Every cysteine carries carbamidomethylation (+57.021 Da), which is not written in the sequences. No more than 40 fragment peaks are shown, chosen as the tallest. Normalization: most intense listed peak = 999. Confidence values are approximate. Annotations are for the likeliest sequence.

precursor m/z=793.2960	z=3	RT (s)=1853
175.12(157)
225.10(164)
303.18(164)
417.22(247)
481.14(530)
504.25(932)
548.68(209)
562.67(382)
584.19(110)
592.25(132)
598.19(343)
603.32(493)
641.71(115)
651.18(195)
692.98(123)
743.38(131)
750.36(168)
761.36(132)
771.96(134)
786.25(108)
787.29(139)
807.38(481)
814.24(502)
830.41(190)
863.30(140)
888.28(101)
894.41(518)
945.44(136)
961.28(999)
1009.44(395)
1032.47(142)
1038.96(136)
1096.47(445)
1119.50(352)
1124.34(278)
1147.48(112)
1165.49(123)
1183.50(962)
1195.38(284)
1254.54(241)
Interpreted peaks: 175.12 [y1+], 303.18 [y2+], 417.22 [y3+], 504.25 [y4+], 603.32 [y5+], 750.36 [y6+], 807.38 [y7+], 894.41 [y8+], 1009.44 [y9+], 1096.47 [y10+], 1183.50 [y11+], 592.25 [y11++], 1254.54 [y12+], 225.10 [b2+], 651.18 [b6+], 814.24 [b7+], 961.28 [b8+], 481.14 [b8++], 1124.34 [b9+], 562.67 [b9++], 1195.38 [b10+], 598.19 [b10++], 641.71 [b11++], 786.25 [b14++], 888.28 [b16++], 743.38 [y7-CH4SO+], 830.41 [y8-CH4SO+], 945.44 [y9-CH4SO+], 1032.47 [y10-CH4SO+], 1119.50 [y11-CH4SO+], 1165.49 [y11-H2O+], 863.30 [b8-H3PO4+], 771.96 [parent-CH4SO+++], 787.29 [parent-H2O+++]
Rank 1: SHS[+79.9663]GSDYM[+15.9949]YASSDSGM[+15.9949]VSNQR (60%); SHSGS[+79.9663]DYM[+15.9949]YASSDSGM[+15.9949]VSNQR (30%)
Too few site-determining ions to place the modification firmly.

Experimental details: The sample originates from Arabidopsis thaliana. Sample conditions: strain: Col-0; genotype: wild type; material: shoot; treatment: abscisic acid (ABA); dose: 50 µM; time: 90 min; extract: phosphopeptide enrichment (HAMMOC). Proteolysis was carried out with trypsin. Spectra were recorded on Q Exactive using HCD fragmentation.